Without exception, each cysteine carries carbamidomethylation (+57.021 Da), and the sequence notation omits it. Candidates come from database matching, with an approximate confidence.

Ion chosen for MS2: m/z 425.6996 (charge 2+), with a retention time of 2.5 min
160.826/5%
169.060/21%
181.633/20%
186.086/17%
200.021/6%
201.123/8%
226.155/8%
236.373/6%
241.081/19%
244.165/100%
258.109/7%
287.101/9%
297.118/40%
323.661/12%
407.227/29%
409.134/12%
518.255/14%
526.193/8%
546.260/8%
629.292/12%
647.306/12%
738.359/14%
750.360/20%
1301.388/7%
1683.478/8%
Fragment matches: 244.165 y2+, 407.227 y3+, 226.155 y2-H2O+, 518.255 y4-H2O+, 647.306 y5-NH3+, 323.661 y5-H2O++, 169.060 b2-H2O+, 297.118 b3-H2O+, 186.086 int GQ, 258.109 int QE
Putative peptide: EGQEYPK
Estimated probability: 85%
Chemical formula: C37H55N9O14
Mass error: -2.6 ppm
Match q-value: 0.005
Protein: Glyoxalase I (GLO1, P50107)
Location: 170-176
Measured neutral mass: 849.385 Da
Order not fixed by the main ion series: E1-E4, P6-K7

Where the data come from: Taxon: Saccharomyces cerevisiae. Conditions of this sample: strain: BY4741; material: isolated vacuoles; genotype: vps35 deletion; time: stationary phase. Protein cleavage by trypsin. MS/MS on Orbitrap Eclipse, fragmentation by HCD.